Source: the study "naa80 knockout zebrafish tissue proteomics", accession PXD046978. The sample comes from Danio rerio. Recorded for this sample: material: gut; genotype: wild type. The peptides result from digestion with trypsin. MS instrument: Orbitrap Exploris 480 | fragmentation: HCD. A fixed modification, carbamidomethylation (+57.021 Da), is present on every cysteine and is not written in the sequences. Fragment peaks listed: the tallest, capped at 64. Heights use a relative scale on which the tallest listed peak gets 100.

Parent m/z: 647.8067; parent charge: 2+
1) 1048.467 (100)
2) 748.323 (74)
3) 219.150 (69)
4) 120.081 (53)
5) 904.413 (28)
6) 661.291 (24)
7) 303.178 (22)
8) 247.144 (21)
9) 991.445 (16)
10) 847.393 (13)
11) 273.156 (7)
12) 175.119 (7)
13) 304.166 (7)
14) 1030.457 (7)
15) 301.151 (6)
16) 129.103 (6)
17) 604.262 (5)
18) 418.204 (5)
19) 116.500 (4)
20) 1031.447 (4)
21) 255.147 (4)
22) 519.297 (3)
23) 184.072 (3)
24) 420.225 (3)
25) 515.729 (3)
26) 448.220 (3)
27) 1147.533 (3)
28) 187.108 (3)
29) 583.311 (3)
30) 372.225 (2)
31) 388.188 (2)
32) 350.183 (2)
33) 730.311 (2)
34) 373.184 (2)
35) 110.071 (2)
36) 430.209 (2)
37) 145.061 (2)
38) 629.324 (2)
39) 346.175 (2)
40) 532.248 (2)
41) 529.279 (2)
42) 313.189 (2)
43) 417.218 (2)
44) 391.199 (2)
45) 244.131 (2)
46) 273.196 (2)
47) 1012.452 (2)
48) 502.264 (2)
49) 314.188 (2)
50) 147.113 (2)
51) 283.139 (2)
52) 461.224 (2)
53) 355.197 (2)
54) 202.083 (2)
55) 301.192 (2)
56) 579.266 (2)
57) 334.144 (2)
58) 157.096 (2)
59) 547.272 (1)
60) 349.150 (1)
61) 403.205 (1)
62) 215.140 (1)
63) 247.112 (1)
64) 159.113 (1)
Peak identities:
mz,ion
175.12,y1 +R
303.18,y3 +GA
418.20,y4 +D
661.29,y7 +GGE
748.32,y8 +S
847.39,y9 +V
904.41,y10 +G
991.45,y11 +S
1048.47,y12 +G
1147.53,y13 +V
247.14,b2 +FV
304.17,b3 +G
391.20,b4 +S
448.22,b5 +G
730.31,y8-18
1030.46,y12-18
515.73,y12-18(2+)
373.18,b4-18
430.21,b5-18
529.28,b6-18
1031.45,b12-18
219.15,a2
420.23,a5
129.10,int. VG-28
145.06,int. GS
157.10,int. VG
159.11,int. VS-28
184.07,int. GSG-18
187.11,int. VS
202.08,int. GSG
244.13,int. VGS
301.15,int. VGSG
120.08,imm F
Candidate sequences:
* FVGSGVSGGEDGAR | 0.99
Molecular formula: C53H83N17O21 | Bond coverage: 10 of 13 | Neutral mass: 1293.599 Da | Termini: one end was not made by the enzyme | Stretches of unproven order: G8-E10, G12-A13